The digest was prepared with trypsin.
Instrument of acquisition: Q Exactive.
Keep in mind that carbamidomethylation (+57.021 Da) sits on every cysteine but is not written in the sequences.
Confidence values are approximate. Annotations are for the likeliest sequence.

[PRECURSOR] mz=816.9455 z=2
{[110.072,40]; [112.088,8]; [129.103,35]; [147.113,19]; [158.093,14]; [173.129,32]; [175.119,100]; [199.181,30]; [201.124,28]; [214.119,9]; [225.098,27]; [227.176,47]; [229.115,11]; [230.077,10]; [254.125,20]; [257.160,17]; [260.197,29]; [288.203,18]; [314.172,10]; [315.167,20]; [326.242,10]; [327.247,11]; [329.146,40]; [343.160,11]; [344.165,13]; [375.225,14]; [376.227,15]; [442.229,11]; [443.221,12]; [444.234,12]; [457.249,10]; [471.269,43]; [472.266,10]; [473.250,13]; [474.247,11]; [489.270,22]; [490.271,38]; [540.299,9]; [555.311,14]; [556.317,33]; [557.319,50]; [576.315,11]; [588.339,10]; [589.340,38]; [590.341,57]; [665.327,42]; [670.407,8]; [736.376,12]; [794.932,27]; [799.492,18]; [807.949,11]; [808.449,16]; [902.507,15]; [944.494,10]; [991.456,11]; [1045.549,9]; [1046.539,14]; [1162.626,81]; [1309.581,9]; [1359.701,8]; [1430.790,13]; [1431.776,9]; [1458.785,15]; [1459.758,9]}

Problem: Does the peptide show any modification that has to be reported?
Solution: Nope.

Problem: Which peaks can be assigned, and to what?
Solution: 175.119 [y1 +R] | 576.315 [y6] | 902.507 [y10] | 1162.626 [y12 +PY] | 201.124 [b2 +TV] | 315.167 [b3 +N] | 471.269 [b4 +R] | 944.494 [b9] | 1359.701 [b14] | 1458.785 [b15 +V] | 158.093 [y1-NH3] | 257.160 [y2-NH3] | 173.129 [a2] | 807.949 [precursor-H2O^2] | 214.119 [internal-GGV] | 474.247 [internal-RPYG] | 112.088 [imm R-NH3] | 808.449 [precursor-H2O^2 13C]

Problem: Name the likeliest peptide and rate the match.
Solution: {"TVNRPYGGVLSGSAVR": 0.99}

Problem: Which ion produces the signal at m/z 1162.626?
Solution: Ion: y12. m/z: 1162.626. Corresponds to the last 12 residues (PYGGVLSGSAVR), charge 1+.

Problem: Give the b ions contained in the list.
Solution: b2, b3, b4, b9, b14 and b15.